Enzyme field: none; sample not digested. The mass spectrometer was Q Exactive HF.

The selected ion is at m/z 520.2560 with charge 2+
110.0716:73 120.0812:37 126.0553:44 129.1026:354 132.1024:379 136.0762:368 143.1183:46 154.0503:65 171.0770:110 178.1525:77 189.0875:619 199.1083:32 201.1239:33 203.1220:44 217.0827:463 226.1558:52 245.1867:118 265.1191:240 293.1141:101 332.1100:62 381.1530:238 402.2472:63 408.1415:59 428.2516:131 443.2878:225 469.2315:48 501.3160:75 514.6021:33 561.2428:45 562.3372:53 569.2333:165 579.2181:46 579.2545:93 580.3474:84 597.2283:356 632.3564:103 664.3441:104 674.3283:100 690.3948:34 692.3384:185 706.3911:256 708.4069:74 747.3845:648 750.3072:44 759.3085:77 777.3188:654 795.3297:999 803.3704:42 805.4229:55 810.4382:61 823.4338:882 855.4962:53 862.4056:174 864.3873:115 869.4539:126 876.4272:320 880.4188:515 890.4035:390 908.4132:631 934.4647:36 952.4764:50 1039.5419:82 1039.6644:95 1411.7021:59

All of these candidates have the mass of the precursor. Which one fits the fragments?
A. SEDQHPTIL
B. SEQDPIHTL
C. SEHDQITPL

Choose A, SEDQHPTIL. Counting the matched b and y ions gives 12 for A, 6 for B and 7 for C.

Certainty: almost certain
What each peak is:
110.0716 immonium H
132.1024 y1
189.0875 a2
199.1083 int(PT)
217.0827 b2
245.1867 y2
332.1100 b3
381.1530 int(DQH)
443.2878 y4
562.3372 y5-H2O
569.2333 a5
579.2181 b5-H2O
580.3474 y5
597.2283 b5
690.3948 y6-H2O
708.4069 y6
777.3188 b7-H2O
795.3297 b7
805.4229 y7-H2O
823.4338 y7
880.4188 a8
890.4035 b8-H2O
908.4132 b8
934.4647 y8-H2O
952.4764 y8